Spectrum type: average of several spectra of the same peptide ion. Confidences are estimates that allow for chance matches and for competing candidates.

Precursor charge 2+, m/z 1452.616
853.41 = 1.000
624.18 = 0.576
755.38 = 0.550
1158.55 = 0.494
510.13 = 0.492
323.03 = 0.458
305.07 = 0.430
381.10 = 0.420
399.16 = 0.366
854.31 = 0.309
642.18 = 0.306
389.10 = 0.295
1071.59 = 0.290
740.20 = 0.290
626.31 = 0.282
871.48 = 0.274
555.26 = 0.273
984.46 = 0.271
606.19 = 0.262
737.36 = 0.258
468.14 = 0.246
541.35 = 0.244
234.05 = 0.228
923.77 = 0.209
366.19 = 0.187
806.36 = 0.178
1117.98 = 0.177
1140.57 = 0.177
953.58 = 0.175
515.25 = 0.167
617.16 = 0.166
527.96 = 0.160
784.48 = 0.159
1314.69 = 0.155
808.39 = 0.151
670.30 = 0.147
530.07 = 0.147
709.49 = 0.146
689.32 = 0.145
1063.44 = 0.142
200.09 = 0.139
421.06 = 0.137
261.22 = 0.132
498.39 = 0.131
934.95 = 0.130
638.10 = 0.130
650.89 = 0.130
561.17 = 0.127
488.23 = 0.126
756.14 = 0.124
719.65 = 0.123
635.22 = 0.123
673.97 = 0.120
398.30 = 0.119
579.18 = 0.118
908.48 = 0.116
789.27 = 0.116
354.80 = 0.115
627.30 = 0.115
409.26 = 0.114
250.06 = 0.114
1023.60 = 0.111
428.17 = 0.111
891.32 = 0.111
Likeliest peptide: QSS(ph)MENISTPYQGSGVSSLSNDSSFSK (confidence 0.45); or QS(ph)SMENISTPYQGSGVSSLSNDSSFSK (confidence 0.40)
The doubt is over which residue is modified.
Labelled peaks, assuming the first:
853.41 = 1.000 "b7-NH3 or y8-H2O"
624.18 = 0.576 "none"
755.38 = 0.550 "none"
1158.55 = 0.494 "y11"
510.13 = 0.492 "none"
323.03 = 0.458 "none"
305.07 = 0.430 "none"
381.10 = 0.420 "y3"
399.16 = 0.366 "none"
854.31 = 0.309 "none"
642.18 = 0.306 "none"
389.10 = 0.295 "none"
1071.59 = 0.290 "y10"
740.20 = 0.290 "b6-NH3"
626.31 = 0.282 "b5-NH3"
871.48 = 0.274 "y8"
555.26 = 0.273 "y5"
984.46 = 0.271 "y9"
606.19 = 0.262 "none"
737.36 = 0.258 "none"
468.14 = 0.246 "y4"
541.35 = 0.244 "none"
234.05 = 0.228 "y2"
923.77 = 0.209 "none"
366.19 = 0.187 "b3-NH3"
806.36 = 0.178 "none"
1117.98 = 0.177 "none"
1140.57 = 0.177 "y11-H2O"
953.58 = 0.175 "none"
515.25 = 0.167 "none"
617.16 = 0.166 "none"
527.96 = 0.160 "none"
784.48 = 0.159 "y7"
1314.69 = 0.155 "y13"
808.39 = 0.151 "none"
670.30 = 0.147 "y6"
530.07 = 0.147 "none"
709.49 = 0.146 "none"
689.32 = 0.145 "none"
1063.44 = 0.142 "none"
200.09 = 0.139 "none"
421.06 = 0.137 "none"
261.22 = 0.132 "none"
498.39 = 0.131 "none"
934.95 = 0.130 "none"
638.10 = 0.130 "none"
650.89 = 0.130 "none"
561.17 = 0.127 "none"
488.23 = 0.126 "none"
756.14 = 0.124 "none"
719.65 = 0.123 "none"
635.22 = 0.123 "none"
673.97 = 0.120 "none"
398.30 = 0.119 "none"
579.18 = 0.118 "none"
908.48 = 0.116 "none"
789.27 = 0.116 "none"
354.80 = 0.115 "none"
627.30 = 0.115 "b5-NH3 isotope"
409.26 = 0.114 "none"
250.06 = 0.114 "none"
1023.60 = 0.111 "none"
428.17 = 0.111 "none"
891.32 = 0.111 "none"

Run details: Sampled organism(s): Zea mays. How were the ions fragmented? By HCD. Low-resolution MS/MS; allow 0.5 m/z on fragment masses.